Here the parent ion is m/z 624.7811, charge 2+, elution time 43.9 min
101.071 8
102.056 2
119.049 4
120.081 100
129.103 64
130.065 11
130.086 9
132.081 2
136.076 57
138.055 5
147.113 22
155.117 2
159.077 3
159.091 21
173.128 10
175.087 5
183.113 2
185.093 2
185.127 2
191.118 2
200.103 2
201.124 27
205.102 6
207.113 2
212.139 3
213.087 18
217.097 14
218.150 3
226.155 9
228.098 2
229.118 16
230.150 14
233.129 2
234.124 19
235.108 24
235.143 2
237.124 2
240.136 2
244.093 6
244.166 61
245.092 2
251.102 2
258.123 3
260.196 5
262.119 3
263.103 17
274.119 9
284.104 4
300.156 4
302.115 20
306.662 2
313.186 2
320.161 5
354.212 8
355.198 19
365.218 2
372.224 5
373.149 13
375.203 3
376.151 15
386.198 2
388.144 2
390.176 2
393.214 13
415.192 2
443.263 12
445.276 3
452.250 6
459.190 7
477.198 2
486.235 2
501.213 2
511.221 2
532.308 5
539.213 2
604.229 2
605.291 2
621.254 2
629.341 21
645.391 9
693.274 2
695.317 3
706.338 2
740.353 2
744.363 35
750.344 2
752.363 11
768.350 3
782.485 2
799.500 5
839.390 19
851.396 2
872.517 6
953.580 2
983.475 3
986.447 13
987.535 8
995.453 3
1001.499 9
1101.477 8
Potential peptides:
1) FDFSGNESFAK [0.99]
Precursor mass error: +1.4 ppm
Share of listed intensity explained: 35%
Backbone bonds with an ion: 8 of 10
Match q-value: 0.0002
Protein: Serine protease (TPE_0763, S6A859)
Position in protein: 297-307
Observed mass: 1247.548 Da
Peak identities: 102.056 immonium E, 120.081 immonium F, 129.103 y1-H2O, 130.086 y1-NH3, 147.113 y1, 201.124 y2-NH3, 218.150 y2, 235.108 a2, 245.092 b2-H2O, 263.103 b2, 365.218 y3, 388.144 SGNE internal, 452.250 y4, 752.363 y7, 839.390 y8, 986.447 y9, 1101.477 y10
Probable co-eluting peptide: TKYPDYTGSIDWAQPK (3+, m/z 623.97): 230.150 b2, 244.166 y2, 372.224 y3, 393.214 b3, 443.263 y4, 605.291 b5, 629.341 y5, 744.363 y6, 768.350 b6, 1001.499 y9

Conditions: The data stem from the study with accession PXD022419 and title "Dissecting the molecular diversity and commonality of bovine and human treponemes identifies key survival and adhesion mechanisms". Recorded for this sample: organism: Treponema pedis; material: cell pellet. Digest: trypsin. The mass spectrometer used for acquisition was Q Exactive.